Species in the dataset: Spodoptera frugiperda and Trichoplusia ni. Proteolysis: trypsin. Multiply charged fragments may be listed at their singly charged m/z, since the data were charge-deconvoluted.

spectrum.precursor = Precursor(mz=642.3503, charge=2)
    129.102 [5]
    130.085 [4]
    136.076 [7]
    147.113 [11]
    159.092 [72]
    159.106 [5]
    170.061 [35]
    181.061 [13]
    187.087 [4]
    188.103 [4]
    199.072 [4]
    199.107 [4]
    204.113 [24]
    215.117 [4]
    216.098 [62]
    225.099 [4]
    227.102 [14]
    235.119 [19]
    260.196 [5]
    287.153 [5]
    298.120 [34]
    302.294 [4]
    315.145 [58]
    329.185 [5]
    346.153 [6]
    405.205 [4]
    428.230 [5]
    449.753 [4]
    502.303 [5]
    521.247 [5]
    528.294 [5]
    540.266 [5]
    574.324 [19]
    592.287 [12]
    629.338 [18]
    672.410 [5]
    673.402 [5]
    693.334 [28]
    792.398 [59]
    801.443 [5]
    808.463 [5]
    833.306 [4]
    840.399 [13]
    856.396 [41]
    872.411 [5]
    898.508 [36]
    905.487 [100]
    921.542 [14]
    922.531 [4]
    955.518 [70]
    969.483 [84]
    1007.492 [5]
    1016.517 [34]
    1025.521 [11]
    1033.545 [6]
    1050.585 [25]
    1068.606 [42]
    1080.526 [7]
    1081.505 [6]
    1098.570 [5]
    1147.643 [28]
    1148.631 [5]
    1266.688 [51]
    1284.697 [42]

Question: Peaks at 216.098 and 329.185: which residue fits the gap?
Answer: The residue mass of leucine or isoleucine (L/I) is 113.084, which matches the gap of 113.087.

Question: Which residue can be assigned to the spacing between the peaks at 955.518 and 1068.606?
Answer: The peaks are 113.088 apart, matching leucine or isoleucine (L/I) with residue mass 113.084.

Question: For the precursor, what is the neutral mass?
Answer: Multiplying (m/z − 1.00728) by 2 gives a neutral mass of 1282.686 Da.

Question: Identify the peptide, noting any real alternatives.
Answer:
* SQLGPEGLNQLK (0.99)

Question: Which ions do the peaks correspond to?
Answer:
ion	m/z
y1-H2O	129.102
y1-NH3	130.085
y1	147.113
a2	188.103
b2-NH3	199.072
b2	216.098
y2	260.196
b3	329.185
y8^2	449.753
y4	502.303
y6	672.410
y7	801.443
y8	898.508
y9	955.518
b10-NH3	1007.492
y10-H2O	1050.585
y10	1068.606

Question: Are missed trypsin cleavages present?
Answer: No, none.

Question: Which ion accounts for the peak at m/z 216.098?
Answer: m/z 216.098 is labelled b2, which refers to the first 2 residues (SQ), charge 1+.